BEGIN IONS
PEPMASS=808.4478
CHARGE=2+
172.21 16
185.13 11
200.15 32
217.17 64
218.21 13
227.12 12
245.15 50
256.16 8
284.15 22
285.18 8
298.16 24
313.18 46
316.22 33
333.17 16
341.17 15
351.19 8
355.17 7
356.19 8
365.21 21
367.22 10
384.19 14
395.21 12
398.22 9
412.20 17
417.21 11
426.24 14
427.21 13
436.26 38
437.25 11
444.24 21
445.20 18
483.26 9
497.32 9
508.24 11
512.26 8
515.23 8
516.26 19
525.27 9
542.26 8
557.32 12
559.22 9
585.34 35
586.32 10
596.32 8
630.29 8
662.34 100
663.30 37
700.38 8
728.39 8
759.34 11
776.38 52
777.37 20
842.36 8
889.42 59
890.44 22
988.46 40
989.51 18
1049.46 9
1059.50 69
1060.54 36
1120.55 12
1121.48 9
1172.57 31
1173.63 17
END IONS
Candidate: MLAQLAVLNPEAFAK
Estimated probability: 0.99
Mods: none | Theoretical neutral mass: 1614.8803 Da | Precursor mass error: +0.4 ppm | Cleavages seen: 10 of 14 | Protein: Large ribosomal subunit protein bL20 (rplT, Q114D6) | Observed mass: 1614.881 Da | Stretches of unproven order: M1-L2, P10-E11, F13-K15
Labelled peaks: 662.34 is y6, 1059.50 is y10, 217.17 is a2, 889.42 is y8, 776.38 is y7, 245.15 is b2, 988.46 is y9, 436.26 is y4, 663.30 is y6 isotope, 1060.54 is y10 isotope, 316.22 is b3, 200.15 is y2-H2O, 1172.57 is y11, 298.16 is b3-H2O, 890.44 is y8 isotope, 444.24 is b4, 365.21 is y3, 777.37 is y7 isotope, 989.51 is y9 isotope, 1173.63 is y11 isotope, 426.24 is b4-H2O, 227.12 is b2-H2O, 557.32 is b5, 437.25 is y4 isotope, 759.34 is y7-NH3

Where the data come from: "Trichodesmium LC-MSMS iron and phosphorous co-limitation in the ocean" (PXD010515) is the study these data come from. Material from Trichodesmium erythraeum IMS101 was analysed. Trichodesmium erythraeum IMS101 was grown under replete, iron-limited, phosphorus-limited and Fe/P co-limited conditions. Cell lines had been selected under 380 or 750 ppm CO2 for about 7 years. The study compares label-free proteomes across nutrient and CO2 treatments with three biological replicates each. Sample conditions: strain: IMS101. The proteins were cleaved with trypsin. Tandem mass spectra were obtained on Orbitrap Fusion. The fragment scans are low resolution (about ±0.5 m/z).